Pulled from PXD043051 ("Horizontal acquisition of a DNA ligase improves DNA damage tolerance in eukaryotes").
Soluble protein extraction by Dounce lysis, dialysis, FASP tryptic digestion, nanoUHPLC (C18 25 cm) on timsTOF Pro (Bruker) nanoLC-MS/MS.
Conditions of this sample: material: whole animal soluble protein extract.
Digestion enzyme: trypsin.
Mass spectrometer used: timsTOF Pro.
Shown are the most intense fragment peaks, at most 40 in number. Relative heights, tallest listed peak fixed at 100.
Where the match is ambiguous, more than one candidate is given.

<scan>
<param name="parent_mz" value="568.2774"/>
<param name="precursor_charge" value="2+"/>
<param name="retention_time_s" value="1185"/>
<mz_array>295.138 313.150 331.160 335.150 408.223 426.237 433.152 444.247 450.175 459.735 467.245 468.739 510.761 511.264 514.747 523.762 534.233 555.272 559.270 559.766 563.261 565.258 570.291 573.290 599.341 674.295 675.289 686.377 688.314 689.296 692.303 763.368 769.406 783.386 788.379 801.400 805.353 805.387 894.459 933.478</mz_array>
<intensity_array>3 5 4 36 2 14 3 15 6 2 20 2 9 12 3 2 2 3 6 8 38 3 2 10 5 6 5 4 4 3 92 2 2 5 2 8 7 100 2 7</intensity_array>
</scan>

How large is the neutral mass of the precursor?
The expression (m/z − 1.00728) × 2 evaluates to 1134.540 Da.

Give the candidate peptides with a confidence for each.
1) DSKLELDC[Carbamidomethyl]R: 99%

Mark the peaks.
313.150 -> b3-H2O; 331.160 -> b3; 335.150 -> y2; 426.237 -> b4-H2O; 433.152 -> y3-NH3; 444.247 -> b4; 450.175 -> y3; 467.245 -> y7++; 510.761 -> y8++; 555.272 -> b5-H2O; 559.270 -> prec-H2O++; 559.766 -> prec-NH3++; 563.261 -> y4; 573.290 -> b5; 674.295 -> y5-H2O; 686.377 -> b6; 692.303 -> y5; 783.386 -> b7-H2O; 801.400 -> b7; 805.387 -> y6; 933.478 -> y7